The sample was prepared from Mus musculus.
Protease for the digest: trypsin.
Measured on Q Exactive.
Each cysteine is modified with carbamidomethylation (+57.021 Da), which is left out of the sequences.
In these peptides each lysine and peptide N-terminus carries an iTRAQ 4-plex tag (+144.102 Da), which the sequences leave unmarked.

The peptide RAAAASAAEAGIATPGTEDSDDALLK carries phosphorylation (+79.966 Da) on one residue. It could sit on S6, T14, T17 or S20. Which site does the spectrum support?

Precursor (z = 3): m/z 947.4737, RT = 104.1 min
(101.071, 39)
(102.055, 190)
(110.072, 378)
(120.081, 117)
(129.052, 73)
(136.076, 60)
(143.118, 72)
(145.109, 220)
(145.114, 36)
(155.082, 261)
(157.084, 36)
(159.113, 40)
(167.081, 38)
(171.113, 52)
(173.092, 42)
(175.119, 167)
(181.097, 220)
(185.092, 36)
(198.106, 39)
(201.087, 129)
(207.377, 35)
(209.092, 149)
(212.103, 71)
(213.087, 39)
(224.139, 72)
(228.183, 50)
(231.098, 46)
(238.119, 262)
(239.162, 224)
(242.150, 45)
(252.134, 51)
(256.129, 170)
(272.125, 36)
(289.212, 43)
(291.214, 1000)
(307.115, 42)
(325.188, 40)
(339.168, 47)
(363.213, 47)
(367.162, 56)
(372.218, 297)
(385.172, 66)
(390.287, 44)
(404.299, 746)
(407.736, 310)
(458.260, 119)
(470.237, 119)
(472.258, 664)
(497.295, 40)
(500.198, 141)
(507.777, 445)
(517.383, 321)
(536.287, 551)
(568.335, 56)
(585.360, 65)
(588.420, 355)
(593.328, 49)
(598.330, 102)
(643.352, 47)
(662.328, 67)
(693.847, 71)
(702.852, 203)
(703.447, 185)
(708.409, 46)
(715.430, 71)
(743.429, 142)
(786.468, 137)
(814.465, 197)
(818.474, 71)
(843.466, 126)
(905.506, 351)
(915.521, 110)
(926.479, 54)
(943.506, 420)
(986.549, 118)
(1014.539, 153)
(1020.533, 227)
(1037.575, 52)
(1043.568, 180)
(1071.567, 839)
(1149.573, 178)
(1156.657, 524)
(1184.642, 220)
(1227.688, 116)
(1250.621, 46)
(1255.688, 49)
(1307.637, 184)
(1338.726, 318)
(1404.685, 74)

Compatible with y12++ at 702.852, y11 at 1307.637 and y12 at 1404.685: T14. Not compatible: T17. T14, not S20, is consistent with y12++ at 702.852, y7 at 905.506 and y8 at 1020.533. For b9++ at 472.258, b11++ at 536.287 and b11 at 1071.567, T14 gives a match and placement on S6 gives none. Position of the modification: T14. Written out: RAAAASAAEAGIAT(ph)PGTEDSDDALLK.

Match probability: 0.99
Matched peaks:
102.055  imm. E
143.118  internal GI-CO
145.109  whole tag
155.082  internal PG
171.113  internal GI
173.092  internal AE-CO
201.087  internal AE
213.087  internal TE-H2O
231.098  internal TE
238.119  internal PGT-H2O
242.150  internal AGI
256.129  internal PGT
272.125  internal AAE
291.214  y1
363.213  b7-H2O++
372.218  b7++
385.172  internal PGTE
404.299  y2
407.736  b8++
472.258  b9++
497.295  b4-NH3
500.198  internal PGTED
507.777  b10++
517.383  y3
536.287  b11++
568.335  b5-NH3
585.360  b5
588.420  y4
693.847  y12-H2O++
702.852  y12++
703.447  y5
715.430  a7
743.429  b7
786.468  a8
814.465  b8
818.474  y6
905.506  y7
926.479  b9-NH3
943.506  b9
986.549  a10
1014.539  b10
1020.533  y8
1043.568  a11
1071.567  b11
1149.573  y9
1156.657  a12
1184.642  b12
1227.688  a13
1250.621  y10
1255.688  b13
1307.637  y11
1338.726  b14-H3PO4
1404.685  y12